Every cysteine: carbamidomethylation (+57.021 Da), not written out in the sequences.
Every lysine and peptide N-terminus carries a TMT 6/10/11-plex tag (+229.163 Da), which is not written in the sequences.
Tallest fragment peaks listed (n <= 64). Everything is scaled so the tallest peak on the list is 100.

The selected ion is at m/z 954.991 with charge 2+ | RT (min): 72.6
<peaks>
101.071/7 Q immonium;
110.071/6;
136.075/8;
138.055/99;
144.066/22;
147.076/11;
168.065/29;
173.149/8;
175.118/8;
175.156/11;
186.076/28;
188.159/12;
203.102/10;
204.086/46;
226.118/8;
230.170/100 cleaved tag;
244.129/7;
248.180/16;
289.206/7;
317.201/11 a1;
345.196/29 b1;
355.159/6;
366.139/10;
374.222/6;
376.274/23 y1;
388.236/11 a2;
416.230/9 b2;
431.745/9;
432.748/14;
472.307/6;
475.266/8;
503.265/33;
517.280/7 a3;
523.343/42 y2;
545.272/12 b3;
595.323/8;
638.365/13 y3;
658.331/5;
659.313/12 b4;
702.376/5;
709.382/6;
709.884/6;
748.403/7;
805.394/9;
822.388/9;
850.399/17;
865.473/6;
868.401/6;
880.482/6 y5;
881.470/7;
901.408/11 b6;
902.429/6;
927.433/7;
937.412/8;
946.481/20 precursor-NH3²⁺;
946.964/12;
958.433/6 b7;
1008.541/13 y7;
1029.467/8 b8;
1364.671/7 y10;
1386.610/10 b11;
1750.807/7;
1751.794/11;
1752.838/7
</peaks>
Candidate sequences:
* DAENNQGALEDFK: near certain, 99%
Mods: only the fixed ones
Elemental formula: C76[13C]8H131N19[15N]2O29
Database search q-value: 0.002
Organism: Equus caballus
Stretches of unproven order: N5-Q6, L9-E10

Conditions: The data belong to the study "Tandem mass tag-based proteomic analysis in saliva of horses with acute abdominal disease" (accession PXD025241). The specimen is from Equus caballus. Conditions of this sample: material: saliva; mixed conditions: acute abdominal disease and healthy horses with pooled internal standard. Proteins were subjected to digestion with trypsin. The mass spectrometer was Q Exactive Plus.